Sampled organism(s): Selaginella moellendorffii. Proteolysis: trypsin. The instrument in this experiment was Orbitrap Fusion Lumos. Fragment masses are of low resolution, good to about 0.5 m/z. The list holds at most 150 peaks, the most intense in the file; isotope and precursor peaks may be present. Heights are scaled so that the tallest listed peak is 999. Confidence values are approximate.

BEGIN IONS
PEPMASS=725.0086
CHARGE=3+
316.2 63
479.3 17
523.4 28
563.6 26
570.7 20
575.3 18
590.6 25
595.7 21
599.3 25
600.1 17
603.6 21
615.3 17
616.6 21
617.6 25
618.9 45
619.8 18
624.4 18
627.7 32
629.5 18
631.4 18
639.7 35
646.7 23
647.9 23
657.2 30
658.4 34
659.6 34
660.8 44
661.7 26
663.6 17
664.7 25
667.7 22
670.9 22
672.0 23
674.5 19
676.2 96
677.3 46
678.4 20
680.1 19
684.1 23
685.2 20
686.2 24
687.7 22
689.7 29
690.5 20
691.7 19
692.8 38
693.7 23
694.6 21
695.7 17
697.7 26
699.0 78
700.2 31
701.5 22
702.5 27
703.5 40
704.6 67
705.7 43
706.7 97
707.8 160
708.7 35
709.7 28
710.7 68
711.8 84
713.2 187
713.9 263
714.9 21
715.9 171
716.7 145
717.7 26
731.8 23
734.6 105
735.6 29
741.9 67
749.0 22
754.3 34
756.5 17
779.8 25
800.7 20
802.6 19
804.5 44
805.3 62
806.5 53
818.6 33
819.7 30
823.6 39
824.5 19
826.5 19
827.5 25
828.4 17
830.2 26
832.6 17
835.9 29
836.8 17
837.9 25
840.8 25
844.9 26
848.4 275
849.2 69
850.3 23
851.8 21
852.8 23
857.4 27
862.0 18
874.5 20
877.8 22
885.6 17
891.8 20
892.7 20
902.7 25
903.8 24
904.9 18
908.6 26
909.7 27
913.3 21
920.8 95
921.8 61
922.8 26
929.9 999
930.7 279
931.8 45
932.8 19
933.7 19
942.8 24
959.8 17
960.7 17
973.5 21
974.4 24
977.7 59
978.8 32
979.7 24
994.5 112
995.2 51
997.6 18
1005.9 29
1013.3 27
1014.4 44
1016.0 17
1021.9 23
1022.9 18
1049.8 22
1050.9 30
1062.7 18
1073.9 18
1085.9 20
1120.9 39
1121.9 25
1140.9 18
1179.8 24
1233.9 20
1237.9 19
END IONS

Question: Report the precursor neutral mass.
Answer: Applying (m/z − 1.00728) × 3 yields 2172.004 Da.

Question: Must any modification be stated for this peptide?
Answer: No, none.

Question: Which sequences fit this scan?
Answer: WEYSTRPLYGWGNSGSGQK (very high, 99%)

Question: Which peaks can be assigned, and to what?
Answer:
929.9: y17++
848.4: y16++
994.5: y18++
734.6: y8
676.2: y13++
711.8: b11-H2O++
316.2: b2
977.7: y10
823.6: b6
978.8: y10 13C
735.6: y8 13C
563.6: y6
824.5: b6 13C

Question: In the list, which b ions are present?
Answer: b2 and b6.

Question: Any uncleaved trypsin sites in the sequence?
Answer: No missed sites.

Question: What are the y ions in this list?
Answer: y6, y8, y10, y13, y16, y17 and y18.